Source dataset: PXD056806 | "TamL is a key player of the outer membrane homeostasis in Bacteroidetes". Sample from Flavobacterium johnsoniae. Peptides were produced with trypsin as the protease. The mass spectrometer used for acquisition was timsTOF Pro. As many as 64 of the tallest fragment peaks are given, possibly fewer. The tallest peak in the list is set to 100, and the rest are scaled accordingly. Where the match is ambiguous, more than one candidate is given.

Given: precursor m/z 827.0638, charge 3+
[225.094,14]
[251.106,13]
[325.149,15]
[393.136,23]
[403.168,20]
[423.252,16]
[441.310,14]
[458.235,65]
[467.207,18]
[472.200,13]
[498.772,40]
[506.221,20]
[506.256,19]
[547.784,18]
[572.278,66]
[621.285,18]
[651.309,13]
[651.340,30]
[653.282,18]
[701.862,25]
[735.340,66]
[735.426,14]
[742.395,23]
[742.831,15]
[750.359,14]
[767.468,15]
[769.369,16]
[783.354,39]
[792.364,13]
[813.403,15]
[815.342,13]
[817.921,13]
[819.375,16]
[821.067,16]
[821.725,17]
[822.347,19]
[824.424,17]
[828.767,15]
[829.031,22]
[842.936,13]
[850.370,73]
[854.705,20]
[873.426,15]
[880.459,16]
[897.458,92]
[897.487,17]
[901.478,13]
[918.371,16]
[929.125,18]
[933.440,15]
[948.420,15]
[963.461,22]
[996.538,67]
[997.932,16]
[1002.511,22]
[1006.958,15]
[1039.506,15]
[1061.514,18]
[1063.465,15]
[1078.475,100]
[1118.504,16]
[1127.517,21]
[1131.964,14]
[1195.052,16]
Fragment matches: 458.235 [y4+]; 572.278 [y5+]; 735.340 [y6+]; 850.370 [y7+]; 963.461 [y8+]; 1078.475 [y9+]; 621.285 [y10++]; 897.458 [b9+]; 996.538 [b10+]; 783.354 [y13-NH3++]; 1118.504 [y20-NH3++]; 821.067 [precursor-H2O+++]; 472.200 [int. EIND]; 506.221 [int. NYDL]
Candidate sequences:
* LLEINDGAAVQNYDLDYNPDAR | 0.90
Chemical formula: C107H163N29O39 | Theoretical neutral mass: 2478.1663 Da | Error: +1.3 ppm | Share of listed intensity explained: 44% | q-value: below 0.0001 | Protein match: Hypothetical lipoprotein (Fjoh_2891, A5FFW4) | Location: 198-219 | Organism: Flavobacterium johnsoniae | Neutral mass: 2478.170 Da | Residues whose order the peaks leave open: L1-A9, Q11-N12, P19-R22